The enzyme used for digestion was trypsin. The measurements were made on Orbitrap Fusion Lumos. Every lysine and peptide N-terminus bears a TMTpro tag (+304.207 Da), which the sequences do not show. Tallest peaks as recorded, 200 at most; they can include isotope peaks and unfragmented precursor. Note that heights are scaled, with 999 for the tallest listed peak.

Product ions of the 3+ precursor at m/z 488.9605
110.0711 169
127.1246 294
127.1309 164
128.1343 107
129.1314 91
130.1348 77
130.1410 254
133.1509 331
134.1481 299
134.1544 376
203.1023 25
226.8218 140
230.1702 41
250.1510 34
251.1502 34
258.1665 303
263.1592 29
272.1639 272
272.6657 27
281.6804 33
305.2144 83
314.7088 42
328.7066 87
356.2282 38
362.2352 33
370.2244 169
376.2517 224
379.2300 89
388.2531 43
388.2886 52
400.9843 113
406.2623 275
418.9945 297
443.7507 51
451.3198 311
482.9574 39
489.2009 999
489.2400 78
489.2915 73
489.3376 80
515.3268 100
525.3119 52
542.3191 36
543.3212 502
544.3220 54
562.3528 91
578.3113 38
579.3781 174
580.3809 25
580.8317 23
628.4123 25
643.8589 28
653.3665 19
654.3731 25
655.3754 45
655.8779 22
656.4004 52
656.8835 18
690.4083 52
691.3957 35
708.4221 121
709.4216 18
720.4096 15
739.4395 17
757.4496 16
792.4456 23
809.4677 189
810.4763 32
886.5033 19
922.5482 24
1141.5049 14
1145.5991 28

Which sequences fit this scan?
* THLTEQK [0.99]

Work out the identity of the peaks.
451.3198 y1
579.3781 y2
708.4221 y3
809.4677 y4
922.5482 y5
406.2623 b1
543.3212 b2
272.1639 b2 2+
656.4004 b3
328.7066 b3 2+
757.4496 b4
379.2300 b4 2+
886.5033 b5
443.7507 b5 2+
562.3528 y2-NH3
281.6804 y2-NH3 2+
690.4083 y3-H2O
691.3957 y3-NH3
792.4456 y4-NH3
525.3119 b2-H2O
263.1592 b2-H2O 2+
739.4395 b4-H2O
370.2244 b4-H2O 2+
515.3268 a2
628.4123 a3
482.9574 prec-H2O 3+
251.1502 HL internal
110.0711 H immonium
305.2144 tag ion
127.1246 tag reporter
127.1309 tag reporter
128.1343 tag reporter
129.1314 tag reporter
130.1348 tag reporter
130.1410 tag reporter
133.1509 tag reporter
134.1481 tag reporter
134.1544 tag reporter
272.6657 b2 2+ M+1
544.3220 b2 M+1
580.3809 y2 M+1
709.4216 y3 M+1
810.4763 y4 M+1

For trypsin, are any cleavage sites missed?
None present.

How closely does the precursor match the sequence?
Error in ppm: +0.2 (calculated m/z 488.9604).

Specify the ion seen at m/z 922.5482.
m/z 922.5482 is y5: the last 5 residues (LTEQK), charge 1+.

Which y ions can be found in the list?
y1, y2, y3, y4 and y5.